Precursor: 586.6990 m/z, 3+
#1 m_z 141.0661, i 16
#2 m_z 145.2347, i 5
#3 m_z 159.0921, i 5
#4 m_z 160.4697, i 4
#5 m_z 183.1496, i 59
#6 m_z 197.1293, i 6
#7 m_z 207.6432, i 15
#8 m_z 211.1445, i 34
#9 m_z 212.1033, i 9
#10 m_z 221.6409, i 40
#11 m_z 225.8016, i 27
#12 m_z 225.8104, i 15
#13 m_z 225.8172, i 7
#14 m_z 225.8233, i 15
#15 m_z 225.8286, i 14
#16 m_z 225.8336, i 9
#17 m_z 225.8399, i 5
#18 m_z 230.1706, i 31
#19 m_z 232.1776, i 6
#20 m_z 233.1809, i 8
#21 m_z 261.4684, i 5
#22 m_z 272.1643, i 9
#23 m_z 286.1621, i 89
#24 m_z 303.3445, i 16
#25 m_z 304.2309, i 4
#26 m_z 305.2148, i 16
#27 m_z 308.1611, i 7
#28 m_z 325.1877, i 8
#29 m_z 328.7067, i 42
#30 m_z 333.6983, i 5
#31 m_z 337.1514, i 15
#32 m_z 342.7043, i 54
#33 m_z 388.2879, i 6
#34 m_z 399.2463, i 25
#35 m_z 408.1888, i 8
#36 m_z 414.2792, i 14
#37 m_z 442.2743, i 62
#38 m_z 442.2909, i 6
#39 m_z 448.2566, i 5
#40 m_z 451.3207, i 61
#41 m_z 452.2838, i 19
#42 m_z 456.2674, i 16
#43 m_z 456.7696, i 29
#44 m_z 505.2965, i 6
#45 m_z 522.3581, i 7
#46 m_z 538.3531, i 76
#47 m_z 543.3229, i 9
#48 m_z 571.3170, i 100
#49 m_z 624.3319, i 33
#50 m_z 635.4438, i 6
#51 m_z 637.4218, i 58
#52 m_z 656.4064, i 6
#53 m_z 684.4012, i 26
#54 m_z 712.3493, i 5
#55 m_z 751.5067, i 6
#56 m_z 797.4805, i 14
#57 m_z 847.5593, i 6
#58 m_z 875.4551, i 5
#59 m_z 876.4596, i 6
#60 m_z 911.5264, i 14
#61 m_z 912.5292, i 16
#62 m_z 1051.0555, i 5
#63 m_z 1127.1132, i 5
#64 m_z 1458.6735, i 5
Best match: (tmtpro)-HEILNPLVSK(tmtpro)
Probability correct: 99%
Formula: C68[13C]14H138N16[15N]4O21
Monoisotopic mass: 1757.0697 Da
Precursor error: +3.1 ppm
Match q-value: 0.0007
Species: Rattus norvegicus
Residues whose order the peaks leave open: P6-L7
Marked peaks:
#1 m_z 141.0661, i 16, annotation unknown
#2 m_z 145.2347, i 5, annotation unknown
#3 m_z 159.0921, i 5, annotation unknown
#4 m_z 160.4697, i 4, annotation unknown
#5 m_z 183.1496, i 59, annotation int. PL-28
#6 m_z 197.1293, i 6, annotation unknown
#7 m_z 207.6432, i 15, annotation unknown
#8 m_z 211.1445, i 34, annotation int. PL
#9 m_z 212.1033, i 9, annotation int. NP
#10 m_z 221.6409, i 40, annotation b_1(2+)
#11 m_z 225.8016, i 27, annotation unknown
#12 m_z 225.8104, i 15, annotation unknown
#13 m_z 225.8172, i 7, annotation unknown
#14 m_z 225.8233, i 15, annotation unknown
#15 m_z 225.8286, i 14, annotation unknown
#16 m_z 225.8336, i 9, annotation unknown
#17 m_z 225.8399, i 5, annotation unknown
#18 m_z 230.1706, i 31, annotation unknown
#19 m_z 232.1776, i 6, annotation unknown
#20 m_z 233.1809, i 8, annotation unknown
#21 m_z 261.4684, i 5, annotation unknown
#22 m_z 272.1643, i 9, annotation unknown
#23 m_z 286.1621, i 89, annotation b_2(2+)
#24 m_z 303.3445, i 16, annotation unknown
#25 m_z 304.2309, i 4, annotation unknown
#26 m_z 305.2148, i 16, annotation tag ion
#27 m_z 308.1611, i 7, annotation unknown
#28 m_z 325.1877, i 8, annotation int. LNP
#29 m_z 328.7067, i 42, annotation unknown
#30 m_z 333.6983, i 5, annotation b_3-18(2+)
#31 m_z 337.1514, i 15, annotation unknown
#32 m_z 342.7043, i 54, annotation b_3(2+)
#33 m_z 388.2879, i 6, annotation unknown
#34 m_z 399.2463, i 25, annotation b_4(2+)
#35 m_z 408.1888, i 8, annotation unknown
#36 m_z 414.2792, i 14, annotation a_1
#37 m_z 442.2743, i 62, annotation b_1
#38 m_z 442.2909, i 6, annotation unknown
#39 m_z 448.2566, i 5, annotation unknown
#40 m_z 451.3207, i 61, annotation y_1
#41 m_z 452.2838, i 19, annotation unknown
#42 m_z 456.2674, i 16, annotation b_5(2+)
#43 m_z 456.7696, i 29, annotation unknown
#44 m_z 505.2965, i 6, annotation unknown
#45 m_z 522.3581, i 7, annotation unknown
#46 m_z 538.3531, i 76, annotation y_2
#47 m_z 543.3229, i 9, annotation a_2
#48 m_z 571.3170, i 100, annotation b_2
#49 m_z 624.3319, i 33, annotation unknown
#50 m_z 635.4438, i 6, annotation unknown
#51 m_z 637.4218, i 58, annotation y_3
#52 m_z 656.4064, i 6, annotation a_3
#53 m_z 684.4012, i 26, annotation b_3
#54 m_z 712.3493, i 5, annotation unknown
#55 m_z 751.5067, i 6, annotation unknown
#56 m_z 797.4805, i 14, annotation b_4
#57 m_z 847.5593, i 6, annotation y_5
#58 m_z 875.4551, i 5, annotation unknown
#59 m_z 876.4596, i 6, annotation unknown
#60 m_z 911.5264, i 14, annotation b_5
#61 m_z 912.5292, i 16, annotation b_5 M+1
#62 m_z 1051.0555, i 5, annotation unknown
#63 m_z 1127.1132, i 5, annotation unknown
#64 m_z 1458.6735, i 5, annotation unknown

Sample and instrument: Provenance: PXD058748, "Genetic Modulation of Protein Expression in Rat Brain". The sample was prepared from Rattus norvegicus. Digest: trypsin. Peptides were fragmented with HCD and the spectra were recorded on Orbitrap Fusion.